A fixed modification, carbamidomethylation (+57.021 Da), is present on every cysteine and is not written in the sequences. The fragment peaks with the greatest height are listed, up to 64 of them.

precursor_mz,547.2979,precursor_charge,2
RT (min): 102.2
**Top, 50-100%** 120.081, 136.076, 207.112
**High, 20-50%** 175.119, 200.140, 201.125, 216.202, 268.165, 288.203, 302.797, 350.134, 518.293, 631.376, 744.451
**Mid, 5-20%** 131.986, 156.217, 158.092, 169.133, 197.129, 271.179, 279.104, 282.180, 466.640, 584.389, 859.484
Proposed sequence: AYDLLTELR
Probability correct: 99%
Mods: none | Formula: C49H80N12O16 | Error: -0.3 ppm | Explained intensity: 53% | Source protein: Cytochrome D ubiquinol oxidase subunit I (cydA, B4ESR3) | Taxon: Proteus mirabilis | Measured neutral mass: 1092.581 Da
Peak identities: 175.12 = y(1), 288.20 = y(2), 518.29 = y(4), 631.38 = y(5), 744.45 = y(6), 859.48 = y(7), 350.13 = b(3), 158.09 = y(1)-17, 271.18 = y(2)-17, 207.11 = a(2), 136.08 = imm(Y)

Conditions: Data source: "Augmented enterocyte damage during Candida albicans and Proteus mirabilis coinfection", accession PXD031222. Species listed for the study: Candida albicans and Proteus mirabilis HI4320. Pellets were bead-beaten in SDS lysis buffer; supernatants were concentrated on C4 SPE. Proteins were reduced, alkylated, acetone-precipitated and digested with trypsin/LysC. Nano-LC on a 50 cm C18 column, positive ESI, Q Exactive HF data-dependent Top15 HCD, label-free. Protein cleavage by trypsin. MS instrument: Q Exactive HF.